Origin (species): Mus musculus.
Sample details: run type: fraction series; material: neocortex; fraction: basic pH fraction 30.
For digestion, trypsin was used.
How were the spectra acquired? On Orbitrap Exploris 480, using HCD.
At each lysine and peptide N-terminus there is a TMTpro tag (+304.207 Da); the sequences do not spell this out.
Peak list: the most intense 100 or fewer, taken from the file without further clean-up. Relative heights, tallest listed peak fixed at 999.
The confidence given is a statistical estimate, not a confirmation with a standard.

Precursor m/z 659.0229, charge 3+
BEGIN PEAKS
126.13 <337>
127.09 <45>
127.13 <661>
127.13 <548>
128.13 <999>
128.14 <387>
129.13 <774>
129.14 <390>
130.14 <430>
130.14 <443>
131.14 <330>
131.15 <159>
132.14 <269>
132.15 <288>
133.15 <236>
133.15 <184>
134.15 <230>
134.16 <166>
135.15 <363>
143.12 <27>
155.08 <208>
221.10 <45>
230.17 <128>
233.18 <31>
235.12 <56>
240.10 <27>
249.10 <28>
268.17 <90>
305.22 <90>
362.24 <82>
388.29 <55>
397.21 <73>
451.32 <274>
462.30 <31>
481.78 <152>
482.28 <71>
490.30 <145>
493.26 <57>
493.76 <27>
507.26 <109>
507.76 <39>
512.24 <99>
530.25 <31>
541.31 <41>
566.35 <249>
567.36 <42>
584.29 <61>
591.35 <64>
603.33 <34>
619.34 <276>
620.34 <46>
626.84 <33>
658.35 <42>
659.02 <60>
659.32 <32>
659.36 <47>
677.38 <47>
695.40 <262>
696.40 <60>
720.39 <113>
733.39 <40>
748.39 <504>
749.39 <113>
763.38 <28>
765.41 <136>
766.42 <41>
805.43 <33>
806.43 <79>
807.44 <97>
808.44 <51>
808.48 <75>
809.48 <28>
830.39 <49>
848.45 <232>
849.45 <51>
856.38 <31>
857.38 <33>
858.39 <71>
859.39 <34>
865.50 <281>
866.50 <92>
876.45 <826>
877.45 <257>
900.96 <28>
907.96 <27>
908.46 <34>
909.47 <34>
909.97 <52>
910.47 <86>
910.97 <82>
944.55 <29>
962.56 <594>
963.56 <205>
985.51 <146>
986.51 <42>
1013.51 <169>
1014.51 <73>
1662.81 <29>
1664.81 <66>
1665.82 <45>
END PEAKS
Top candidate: GQEEQHPGLEDK, probability 99%
PTMs: only the fixed ones
Chemical formula: C72[13C]14H137N19[15N]4O29
Error: +8.3 ppm
Bond coverage: 11 of 11
Protein: Reticulon-1 (Rtn1, Q8K0T0)
Species: Mus musculus
Measured neutral mass: 1974.047 Da
Residues whose order the peaks leave open: none
Labelled peaks: reporter ion at 126.13, int. PG-CO at 127.09, reporter ion at 127.13, reporter ion at 127.13, reporter ion at 128.13, reporter ion at 128.14, reporter ion at 129.13, reporter ion at 129.14, reporter ion at 130.14, reporter ion at 130.14, reporter ion at 131.14, reporter ion at 131.15, reporter ion at 132.14, reporter ion at 132.15, reporter ion at 133.15, reporter ion at 133.15, reporter ion at 134.15, reporter ion at 134.16, reporter ion at 135.15, int. PG at 155.08, int. HP at 235.12, int. PGL at 268.17, cleaved tag at 305.22, b1+ at 362.24, int. PGLE at 397.21, y1+ at 451.32, a2+ at 462.30, y6++ at 481.78, y6++ M+1 at 482.28, b2+ at 490.30, b6++ at 507.26, b6++ M+1 at 507.76, int. PGLED at 512.24, y7-H2O++ at 541.31, y2+ at 566.35, y2+ M+1 at 567.36, b8++ at 584.29, a3+ at 591.35, b3+ at 619.34, b3+ M+1 at 620.34, p+++ at 659.02, p+++ M+1 at 659.36, y3-H2O+ at 677.38, y3+ at 695.40, y3+ M+1 at 696.40, a4+ at 720.39, b4+ at 748.39, b4+ M+1 at 749.39, y4+ at 808.48, y4+ M+1 at 809.48, a5+ at 848.45, a5+ M+1 at 849.45, y5+ at 865.50, y5+ M+1 at 866.50, b5+ at 876.45, b5+ M+1 at 877.45, y6-H2O+ at 944.55, y6+ at 962.56, y6+ M+1 at 963.56, a6+ at 985.51, a6+ M+1 at 986.51, b6+ at 1013.51, b6+ M+1 at 1014.51